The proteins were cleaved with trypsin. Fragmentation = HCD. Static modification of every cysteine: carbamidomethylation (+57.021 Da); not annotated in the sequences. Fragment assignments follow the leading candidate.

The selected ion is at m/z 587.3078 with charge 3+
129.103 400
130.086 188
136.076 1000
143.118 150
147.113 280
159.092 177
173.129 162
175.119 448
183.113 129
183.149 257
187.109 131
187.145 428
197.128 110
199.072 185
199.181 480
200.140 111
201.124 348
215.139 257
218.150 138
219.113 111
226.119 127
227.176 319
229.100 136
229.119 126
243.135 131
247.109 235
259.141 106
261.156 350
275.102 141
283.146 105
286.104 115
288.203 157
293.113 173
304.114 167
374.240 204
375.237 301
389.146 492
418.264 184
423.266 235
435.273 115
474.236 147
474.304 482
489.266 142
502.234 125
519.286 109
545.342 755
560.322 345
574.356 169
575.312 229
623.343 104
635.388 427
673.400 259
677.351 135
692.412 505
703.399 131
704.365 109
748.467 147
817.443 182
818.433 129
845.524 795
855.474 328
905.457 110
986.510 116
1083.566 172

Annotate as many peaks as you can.
175.119: y1 +R
375.237: y3 +VT
474.304: y4 +V
545.342: y5 +A
692.412: y6 +F
855.474: y7 +Y
986.510: y8 +M
1083.566: y9 +P
227.176: b2 +IL
677.351: b6
259.141: y2-NH3
199.181: a2
286.104: int(TSD-H2O)
304.114: int(TSD)
136.076: immonium Y

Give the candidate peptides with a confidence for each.
ILTSDFPMYFAVVTR
Match confidence: near certain, 99%